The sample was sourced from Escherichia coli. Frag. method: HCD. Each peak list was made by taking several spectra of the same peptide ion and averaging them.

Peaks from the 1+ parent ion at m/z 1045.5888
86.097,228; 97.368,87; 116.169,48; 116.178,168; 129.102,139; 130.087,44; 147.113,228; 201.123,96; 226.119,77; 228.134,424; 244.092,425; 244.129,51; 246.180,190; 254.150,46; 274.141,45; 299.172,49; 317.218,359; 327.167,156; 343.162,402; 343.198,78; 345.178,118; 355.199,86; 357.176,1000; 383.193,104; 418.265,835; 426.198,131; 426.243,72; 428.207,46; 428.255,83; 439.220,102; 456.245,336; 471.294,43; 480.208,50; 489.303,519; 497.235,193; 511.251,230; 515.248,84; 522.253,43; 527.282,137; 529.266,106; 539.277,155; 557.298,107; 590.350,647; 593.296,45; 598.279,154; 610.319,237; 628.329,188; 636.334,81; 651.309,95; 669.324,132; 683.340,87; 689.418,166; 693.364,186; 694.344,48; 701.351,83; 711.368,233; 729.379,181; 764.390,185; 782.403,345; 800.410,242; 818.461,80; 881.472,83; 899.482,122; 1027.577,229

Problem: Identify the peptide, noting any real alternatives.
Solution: INEVTATAVK (confident)

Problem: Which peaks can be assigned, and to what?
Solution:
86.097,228 imm. L/I; 97.368,87 n/a; 116.169,48 n/a; 116.178,168 n/a; 129.102,139 y1-H2O; 130.087,44 n/a; 147.113,228 y1; 201.123,96 int VT; 226.119,77 int ATA-H2O; 228.134,424 b2; 244.092,425 int NE; 244.129,51 int ATA; 246.180,190 y2; 254.150,46 n/a; 274.141,45 int TAT; 299.172,49 n/a; 317.218,359 y3; 327.167,156 n/a; 343.162,402 int NEV; 343.198,78 int ATAV; 345.178,118 int TATA; 355.199,86 n/a; 357.176,1000 b3; 383.193,104 n/a; 418.265,835 y4; 426.198,131 n/a; 426.243,72 n/a; 428.207,46 n/a; 428.255,83 a4; 439.220,102 n/a; 456.245,336 b4; 471.294,43 y5-H2O; 480.208,50 n/a; 489.303,519 y5; 497.235,193 n/a; 511.251,230 n/a; 515.248,84 n/a; 522.253,43 n/a; 527.282,137 n/a; 529.266,106 n/a; 539.277,155 b5-H2O; 557.298,107 b5; 590.350,647 y6; 593.296,45 n/a; 598.279,154 n/a; 610.319,237 b6-H2O; 628.329,188 b6; 636.334,81 n/a; 651.309,95 n/a; 669.324,132 n/a; 683.340,87 n/a; 689.418,166 y7; 693.364,186 n/a; 694.344,48 n/a; 701.351,83 n/a; 711.368,233 b7-H2O; 729.379,181 b7; 764.390,185 n/a; 782.403,345 b8-H2O; 800.410,242 b8; 818.461,80 y8; 881.472,83 b9-H2O; 899.482,122 b9; 1027.577,229 p-H2O